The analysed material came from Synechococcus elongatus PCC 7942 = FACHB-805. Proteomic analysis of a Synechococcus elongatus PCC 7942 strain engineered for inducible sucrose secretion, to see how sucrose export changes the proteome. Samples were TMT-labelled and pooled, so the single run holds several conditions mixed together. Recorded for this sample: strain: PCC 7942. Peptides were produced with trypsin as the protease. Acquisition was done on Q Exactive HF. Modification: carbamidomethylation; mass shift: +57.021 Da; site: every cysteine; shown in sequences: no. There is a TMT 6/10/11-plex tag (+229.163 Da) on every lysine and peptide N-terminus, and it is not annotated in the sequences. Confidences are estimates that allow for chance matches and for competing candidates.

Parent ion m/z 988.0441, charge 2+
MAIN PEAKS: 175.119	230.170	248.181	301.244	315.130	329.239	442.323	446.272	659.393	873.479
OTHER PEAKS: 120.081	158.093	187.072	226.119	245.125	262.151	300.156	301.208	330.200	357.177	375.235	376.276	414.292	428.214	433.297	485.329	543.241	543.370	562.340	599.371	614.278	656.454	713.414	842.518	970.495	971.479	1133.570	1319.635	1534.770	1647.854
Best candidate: VLTLADFNSGPQQTVR (confidence 90%)
Elemental formula: C84[13C]4H144N23[15N]O27
Error: -0.0 ppm
Cleavages seen: 7 of 15
Measured neutral mass: 1974.074 Da
Assignments:
120.081: immonium F
158.093: y1-NH3
175.119: y1
230.170: tag ion
300.156: internal LAD
301.244: a1
329.239: b1
375.235: y3
442.323: b2
543.370: b3
656.454: b4
842.518: b6
1133.570: y10
1319.635: y12